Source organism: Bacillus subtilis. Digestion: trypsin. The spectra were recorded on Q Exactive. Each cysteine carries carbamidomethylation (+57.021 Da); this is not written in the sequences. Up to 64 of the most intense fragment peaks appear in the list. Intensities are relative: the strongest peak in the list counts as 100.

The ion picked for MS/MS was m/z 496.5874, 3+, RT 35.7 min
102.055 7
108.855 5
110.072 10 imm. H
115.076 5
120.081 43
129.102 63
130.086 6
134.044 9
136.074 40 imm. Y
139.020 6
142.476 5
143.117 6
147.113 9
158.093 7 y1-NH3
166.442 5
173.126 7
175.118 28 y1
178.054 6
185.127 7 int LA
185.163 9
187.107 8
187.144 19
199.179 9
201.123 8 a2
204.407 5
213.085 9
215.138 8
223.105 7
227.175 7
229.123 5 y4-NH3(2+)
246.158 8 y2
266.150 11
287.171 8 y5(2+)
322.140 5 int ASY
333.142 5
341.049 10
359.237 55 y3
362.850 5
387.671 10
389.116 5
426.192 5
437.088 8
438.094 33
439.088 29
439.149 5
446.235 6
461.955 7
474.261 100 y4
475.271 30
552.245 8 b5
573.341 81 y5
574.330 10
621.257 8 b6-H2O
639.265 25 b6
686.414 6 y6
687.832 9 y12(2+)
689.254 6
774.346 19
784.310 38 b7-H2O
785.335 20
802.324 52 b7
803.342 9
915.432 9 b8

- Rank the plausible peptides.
  IDDHASYIVDLAR, probability 0.99

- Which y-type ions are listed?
  y1, y2, y3, y4, y5, y6 and y12.

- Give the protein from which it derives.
  Maltose-6'-phosphate glucosidase (glvA, P54716), residues 317 to 329.

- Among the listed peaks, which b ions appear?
  b5, b6, b7 and b8.